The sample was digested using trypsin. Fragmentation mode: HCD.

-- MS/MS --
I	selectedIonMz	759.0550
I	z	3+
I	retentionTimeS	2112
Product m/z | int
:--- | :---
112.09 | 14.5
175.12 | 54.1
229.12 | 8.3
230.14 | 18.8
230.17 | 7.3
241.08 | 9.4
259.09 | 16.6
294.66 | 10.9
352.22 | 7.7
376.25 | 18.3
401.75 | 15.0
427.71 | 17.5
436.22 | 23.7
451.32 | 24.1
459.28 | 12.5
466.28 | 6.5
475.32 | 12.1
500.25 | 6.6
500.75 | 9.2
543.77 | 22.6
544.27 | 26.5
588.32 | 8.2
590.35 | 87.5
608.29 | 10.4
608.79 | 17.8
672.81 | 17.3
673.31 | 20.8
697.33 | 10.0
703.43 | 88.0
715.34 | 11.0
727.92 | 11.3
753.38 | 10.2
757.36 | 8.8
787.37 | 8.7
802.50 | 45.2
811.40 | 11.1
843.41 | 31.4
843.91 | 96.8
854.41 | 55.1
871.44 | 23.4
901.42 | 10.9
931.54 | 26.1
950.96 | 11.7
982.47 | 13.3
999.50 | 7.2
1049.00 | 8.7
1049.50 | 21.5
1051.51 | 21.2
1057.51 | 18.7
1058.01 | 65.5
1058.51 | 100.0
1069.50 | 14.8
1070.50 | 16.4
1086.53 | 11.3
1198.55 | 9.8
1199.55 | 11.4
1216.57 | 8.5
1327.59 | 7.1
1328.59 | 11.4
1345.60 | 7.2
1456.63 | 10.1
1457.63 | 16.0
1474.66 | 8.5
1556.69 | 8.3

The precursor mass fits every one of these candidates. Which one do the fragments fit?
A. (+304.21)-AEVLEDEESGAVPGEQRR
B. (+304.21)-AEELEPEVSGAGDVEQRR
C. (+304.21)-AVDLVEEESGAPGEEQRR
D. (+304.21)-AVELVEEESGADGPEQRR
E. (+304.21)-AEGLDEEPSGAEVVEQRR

C
b and y ions matched: 7 for A, 6 for B, 20 for C, 7 for D and 6 for E.

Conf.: near certain, 99%
Peak identities: 175.12: y1, 459.28: y3, 230.14: y3++, 588.32: y4, 294.66: y4++, 871.44: y7, 436.22: y7++, 999.50: y9, 500.25: y9++, 1086.53: y10, 543.77: y10++, 608.29: y11++, 672.81: y12++, 843.41: y15++, 376.25: b1, 475.32: b2, 590.35: b3, 703.43: b4, 802.50: b5, 931.54: b6, 757.36: y6-NH3, 854.41: y7-NH3, 427.71: y7-NH3++, 982.47: y9-NH3, 1069.50: y10-NH3, 1198.55: y11-NH3, 1327.59: y12-NH3, 1456.63: y13-NH3, 753.38: precursor-NH3+++, 229.12: int. DL, 241.08: int. EE-H2O, 259.09: int. EE, 697.33: int. PGEEQR, 112.09: imm(R-NH3), 544.27: y10++ 13C, 673.31: y12++ 13C, 1070.50: y10-NH3 13C, 1199.55: y11-NH3 13C, 1328.59: y12-NH3 13C, 1457.63: y13-NH3 13C